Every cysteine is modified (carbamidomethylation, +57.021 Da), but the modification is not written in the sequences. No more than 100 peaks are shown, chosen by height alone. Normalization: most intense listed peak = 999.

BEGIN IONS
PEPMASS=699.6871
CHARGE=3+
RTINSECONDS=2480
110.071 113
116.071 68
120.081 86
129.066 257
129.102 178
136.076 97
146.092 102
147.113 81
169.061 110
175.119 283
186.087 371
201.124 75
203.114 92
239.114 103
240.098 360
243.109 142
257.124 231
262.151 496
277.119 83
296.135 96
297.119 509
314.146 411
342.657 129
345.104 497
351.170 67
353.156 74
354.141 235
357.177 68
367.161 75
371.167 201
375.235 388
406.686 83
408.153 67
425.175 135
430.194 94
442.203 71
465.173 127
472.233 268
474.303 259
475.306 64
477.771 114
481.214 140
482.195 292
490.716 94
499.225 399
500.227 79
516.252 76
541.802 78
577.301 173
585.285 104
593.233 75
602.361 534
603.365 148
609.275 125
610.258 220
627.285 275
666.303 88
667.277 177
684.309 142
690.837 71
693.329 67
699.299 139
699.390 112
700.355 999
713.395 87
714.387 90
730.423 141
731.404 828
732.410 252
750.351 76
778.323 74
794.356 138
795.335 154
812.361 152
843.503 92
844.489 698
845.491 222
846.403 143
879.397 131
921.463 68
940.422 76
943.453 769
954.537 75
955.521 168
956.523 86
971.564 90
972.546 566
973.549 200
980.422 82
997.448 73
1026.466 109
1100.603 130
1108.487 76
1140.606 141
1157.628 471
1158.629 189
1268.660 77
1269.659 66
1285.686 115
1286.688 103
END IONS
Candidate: QQGGQQGQQGQQLQ[+0.9840]QVISR (0.95)
Modified residues: deamidation on Q14
Formula: C84H141N31O32
Calculated monoisotopic mass: 2096.0359 Da
Error: +1.7 ppm
Protein: (rape) hypothetical protein (DARMORV10_A01P18330.1, A0A816XTY0)
Residues: 133-151
Taxon: Brassica napus
Observed mass: 2096.039 Da
Order not shown by the fragments: none
Labelled peaks:
731.404,y6
844.489,y7
972.546,y8
602.361,y5
297.119,b3-NH3
262.151,y2
1157.628,y10
314.146,b3
499.225,b5
375.235,y3
186.087,internal QG
240.098,b2-NH3
482.195,b5-NH3
175.119,y1
627.285,b6
474.303,y4
732.410,y6 isotope
354.141,b4-NH3
257.124,b2
845.491,y7 isotope
610.258,b6-NH3
371.167,b4
973.549,y8 isotope
1158.629,y10 isotope
667.277,b7-NH3
955.521,y8-NH3
795.335,b8-NH3
812.361,b8
603.365,y5 isotope
684.309,b7
243.109,internal QGG
1140.606,y10-NH3
481.214,b5-H2O
794.356,b8-H2O
1100.603,y9
609.275,b6-H2O
1285.686,y11
477.771,y8-H2O++
239.114,b2-H2O
1286.688,y11 isotope
296.135,b3-H2O
713.395,y6-H2O
956.523,y8-NH3 isotope
980.422,b10-NH3
500.227,b5 isotope
541.802,y9-H2O++
1268.660,y11-NH3
940.422,b9
201.124,internal IS
954.537,y8-H2O
353.156,b4-H2O
997.448,b10
442.203,internal QQGQ
357.177,internal Q[+0.9840]QV
1269.659,y11-NH3 isotope
475.306,y4 isotope

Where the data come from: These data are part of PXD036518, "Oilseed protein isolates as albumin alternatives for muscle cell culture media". Sample conditions: organism: Brassica napus; material: rapeseed protein isolate; extract: alkaline extraction, acid precipitation, soluble at pH 7.2, ultrafiltration 3 kDa. The protein sample was treated with trypsin for digestion. Acquisition: HCD on Orbitrap Exploris 480.